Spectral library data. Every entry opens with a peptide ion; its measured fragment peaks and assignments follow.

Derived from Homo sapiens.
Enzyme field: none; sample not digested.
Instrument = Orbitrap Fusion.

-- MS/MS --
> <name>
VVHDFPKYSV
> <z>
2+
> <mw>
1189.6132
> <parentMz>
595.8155
mass/charge & Abund & assignment \\
86.096 & 2 &  \\
110.071 & 4 & imm. H \\
129.102 & 3 &  \\
136.075 & 3 & imm. Y \\
171.149 & 1 & a2+ \\
173.487 & 1 &  \\
205.118 & 2 & y2+ \\
226.155 & 1 &  \\
233.132 & 1 &  \\
239.095 & 1 &  \\
253.093 & 3 &  \\
336.203 & 1 & b3+ \\
355.070 & 2 &  \\
358.068 & 2 &  \\
382.151 & 1 &  \\
451.231 & 1 & b4+ \\
569.011 & 1 &  \\
593.330 & 2 & y5+ \\
598.301 & 2 & b5+ \\
711.134 & 3 &  \\
713.129 & 4 &  \\
740.400 & 1 & y6+ \\
855.426 & 1 & y7+ \\
992.487 & 10 & y8+ \\
1190.618 & 100 & prec+ \\
Confidence: confident

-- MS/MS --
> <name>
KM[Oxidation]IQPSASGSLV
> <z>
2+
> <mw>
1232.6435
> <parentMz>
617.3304
mass/charge & Abund & assignment \\
86.095 & 7 & imm. L/I \\
129.102 & 1 &  \\
173.480 & 2 &  \\
212.139 & 1 & b2-CH4SO+ \\
214.083 & 2 &  \\
231.171 & 3 & y2+ \\
389.222 & 2 & b3+ \\
462.256 & 2 & y5+ \\
500.254 & 3 & b4-NH3+ \\
517.282 & 10 & b4+ \\
701.365 & 1 & b6+ \\
717.379 & 10 & y8+ \\
772.402 & 5 & b7+ \\
845.436 & 2 & y9+ \\
859.434 & 2 & b8+ \\
861.387 & 1 &  \\
898.448 & 2 & b9-H2O+ \\
916.456 & 3 & b9+ \\
939.489 & 3 & b10-CH4SO+ \\
974.475 & 2 &  \\
985.481 & 18 & b10-H2O+ \\
1003.489 & 18 & b10+ \\
1070.568 & 2 &  \\
1073.545 & 2 &  \\
1088.575 & 3 & a11+ \\
1098.564 & 17 & b11-H2O+ \\
1116.570 & 18 & b11+ \\
1144.581 & 3 &  \\
1215.641 & 6 &  \\
1226.627 & 2 &  \\
1233.177 & 2 &  \\
1233.653 & 100 & prec+ \\
Confidence: confident

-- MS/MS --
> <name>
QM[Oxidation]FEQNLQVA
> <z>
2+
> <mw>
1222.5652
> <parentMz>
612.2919
mass/charge & Abund & assignment \\
86.094 & 5 & imm. L/I \\
87.055 & 1 & imm. N \\
101.070 & 3 & a1+ \\
110.071 & 1 &  \\
120.080 & 2 & imm. F \\
129.102 & 3 &  \\
136.075 & 1 &  \\
170.092 & 1 &  \\
173.128 & 4 &  \\
173.483 & 13 &  \\
181.060 & 3 &  \\
183.112 & 2 &  \\
189.123 & 8 & y2+ \\
195.076 & 1 &  \\
197.165 & 2 &  \\
200.139 & 2 & internal NL-CO \\
201.123 & 1 &  \\
228.133 & 1 & internal NL \\
229.118 & 1 &  \\
231.043 & 1 &  \\
240.096 & 2 &  \\
242.149 & 1 & internal LQ \\
258.090 & 1 & b2-H2O+ \\
259.074 & 4 & b2-NH3+ \\
262.085 & 3 &  \\
276.101 & 2 & b2+ \\
277.118 & 2 & internal FE \\
285.009 & 2 &  \\
287.007 & 2 &  \\
294.144 & 1 &  \\
299.061 & 4 &  \\
299.170 & 1 & y3-H2O+ \\
317.180 & 2 & y3+ \\
337.114 & 1 &  \\
355.068 & 6 &  \\
356.192 & 1 & internal QNL \\
403.229 & 1 &  \\
405.176 & 1 & internal FEQ \\
406.142 & 2 & b3-NH3+ \\
423.168 & 2 & b3+ \\
430.265 & 1 & y4+ \\
462.715 & 2 &  \\
465.292 & 1 &  \\
467.225 & 1 &  \\
470.201 & 1 &  \\
477.181 & 2 &  \\
509.718 & 2 &  \\
516.311 & 1 &  \\
534.199 & 2 & b4-H2O+ \\
535.186 & 2 & b4-NH3+ \\
552.211 & 3 & b4+ \\
559.253 & 3 &  \\
563.266 & 2 &  \\
566.319 & 1 &  \\
580.156 & 1 &  \\
591.903 & 1 &  \\
601.110 & 2 &  \\
640.042 & 1 &  \\
647.985 & 1 &  \\
654.486 & 1 &  \\
662.260 & 2 & b5-H2O+ \\
680.266 & 4 & b5+ \\
712.296 & 1 &  \\
713.125 & 10 &  \\
717.354 & 2 &  \\
734.382 & 2 &  \\
748.716 & 5 &  \\
749.050 & 5 &  \\
749.379 & 2 &  \\
776.298 & 3 & b6-H2O+ \\
777.286 & 5 & b6-NH3+ \\
794.310 & 24 & b6+ \\
863.420 & 9 &  \\
890.367 & 6 & b7-NH3+ \\
907.393 & 24 & b7+ \\
962.491 & 17 &  \\
1017.444 & 2 & b8-H2O+ \\
1018.427 & 7 & b8-NH3+ \\
1035.451 & 54 & b8+ \\
1093.527 & 3 &  \\
1134.521 & 46 & b9+ \\
1205.552 & 6 &  \\
1223.571 & 100 & prec+ \\
Confidence: confident

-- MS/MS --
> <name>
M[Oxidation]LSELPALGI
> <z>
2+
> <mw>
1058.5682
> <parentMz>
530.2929
mass/charge & Abund & assignment \\
86.097 & 76 & imm. L/I \\
118.087 & 10 &  \\
120.081 & 10 &  \\
124.040 & 9 &  \\
132.103 & 24 & y1+ \\
143.119 & 25 &  \\
146.532 & 9 &  \\
146.547 & 11 &  \\
146.555 & 12 &  \\
146.562 & 13 &  \\
146.570 & 15 &  \\
146.578 & 20 &  \\
146.586 & 19 &  \\
146.601 & 62 &  \\
146.619 & 100 &  \\
146.627 & 64 &  \\
146.635 & 27 &  \\
146.642 & 18 &  \\
146.650 & 15 &  \\
146.658 & 13 &  \\
146.665 & 15 &  \\
146.673 & 8 &  \\
146.681 & 8 &  \\
146.689 & 9 &  \\
146.696 & 9 &  \\
146.711 & 7 &  \\
146.734 & 8 &  \\
159.093 & 27 &  \\
174.056 & 8 &  \\
189.125 & 41 & y2+ \\
205.065 & 12 &  \\
213.067 & 5 &  \\
218.989 & 6 &  \\
229.120 & 5 &  \\
233.134 & 12 & a2+ \\
261.114 & 5 &  \\
261.128 & 13 & b2+ \\
287.141 & 8 &  \\
292.179 & 35 &  \\
298.022 & 5 &  \\
304.167 & 9 &  \\
334.094 & 5 &  \\
344.174 & 9 &  \\
436.235 & 6 &  \\
459.194 & 6 & b4-H2O+ \\
462.205 & 8 &  \\
464.746 & 13 &  \\
470.302 & 16 & y5+ \\
471.212 & 12 &  \\
562.293 & 7 & a5+ \\
590.290 & 19 & b5+ \\
754.329 & 7 &  \\
758.383 & 49 & b7+ \\
871.465 & 41 & b8+ \\
928.489 & 27 & b9+ \\
941.412 & 13 &  \\
1040.488 & 36 &  \\
1042.398 & 8 &  \\
1048.949 & 8 &  \\
Confidence: confident